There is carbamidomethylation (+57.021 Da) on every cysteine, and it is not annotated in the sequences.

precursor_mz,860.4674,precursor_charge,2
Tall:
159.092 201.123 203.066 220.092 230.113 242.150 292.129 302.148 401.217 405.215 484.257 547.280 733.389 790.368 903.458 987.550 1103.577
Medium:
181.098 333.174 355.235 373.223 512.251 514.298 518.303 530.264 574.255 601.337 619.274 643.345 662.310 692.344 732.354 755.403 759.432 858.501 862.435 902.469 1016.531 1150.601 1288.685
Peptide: YQLLQLVEPFGVISN - very high
Calculated mass: 1718.9243 Da
Mass error: -2.4 ppm
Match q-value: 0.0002
Observed mass: 1718.920 Da
Peptide ends: one end was not made by the enzyme
Stretches of unproven order: Y1-Q2, Q5-L6, P9-G11, S14-N15
Assignments:
m/z 203.066: y2-NH3
m/z 220.092: y2
m/z 292.129: b2
m/z 302.148: internal PFG
m/z 333.174: y3
m/z 355.235: internal QLL
m/z 401.217: internal PFGV
m/z 405.215: b3
m/z 514.298: internal PFGVI
m/z 518.303: b4
m/z 601.337: internal PFGVIS
m/z 733.389: y7
m/z 759.432: b6
m/z 858.501: b7
m/z 862.435: y8
m/z 987.550: b8
m/z 1288.685: b11

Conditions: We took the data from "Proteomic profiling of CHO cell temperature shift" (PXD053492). Taxonomy: Cricetulus griseus. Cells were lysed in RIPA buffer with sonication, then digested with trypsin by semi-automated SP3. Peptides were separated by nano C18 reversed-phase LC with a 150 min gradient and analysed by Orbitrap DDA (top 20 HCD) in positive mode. Conditions of this sample: strain: CHO-K1 (monoclonal antibody producing); material: cells; medium: SFM-II; treatment: 37 °C (no shift). Digestion: trypsin. Measured on Orbitrap Eclipse (HCD).